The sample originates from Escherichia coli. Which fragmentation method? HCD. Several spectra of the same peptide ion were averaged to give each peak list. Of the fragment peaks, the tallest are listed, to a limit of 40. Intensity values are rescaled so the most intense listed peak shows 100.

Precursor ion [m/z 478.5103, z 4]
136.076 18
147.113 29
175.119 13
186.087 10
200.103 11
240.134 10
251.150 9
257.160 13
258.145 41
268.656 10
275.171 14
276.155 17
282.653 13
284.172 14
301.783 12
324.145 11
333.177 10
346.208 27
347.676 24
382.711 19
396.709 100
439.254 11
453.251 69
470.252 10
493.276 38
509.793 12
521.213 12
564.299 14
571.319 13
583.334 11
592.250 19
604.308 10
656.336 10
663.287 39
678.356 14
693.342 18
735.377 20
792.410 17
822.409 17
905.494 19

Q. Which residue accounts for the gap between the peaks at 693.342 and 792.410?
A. Gap 99.068: valine (V), residue mass 99.068.

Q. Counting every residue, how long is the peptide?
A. Residue count: 18.

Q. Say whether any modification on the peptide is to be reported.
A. Negative.

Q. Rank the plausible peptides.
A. {"RVNGHEVLIASGGQFAQK": "99%"}

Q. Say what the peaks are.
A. b7 2+ at 396.709 | b8 2+ at 453.251 | y2-NH3 at 258.145 | y4 at 493.276 | y1 at 147.113 | y3 at 346.208 | y7 at 735.377 | b8 at 905.494 | b6 at 693.342 | b7 at 792.410 | y8 at 822.409 | y6 at 678.356 | b5 at 564.299 | y2 at 275.171 | y2-H2O at 257.160 | b5 2+ at 282.653 | b9 2+ at 509.793 | internal-AQ at 200.103 | internal-GQ at 186.087 | y5-NH3 at 604.308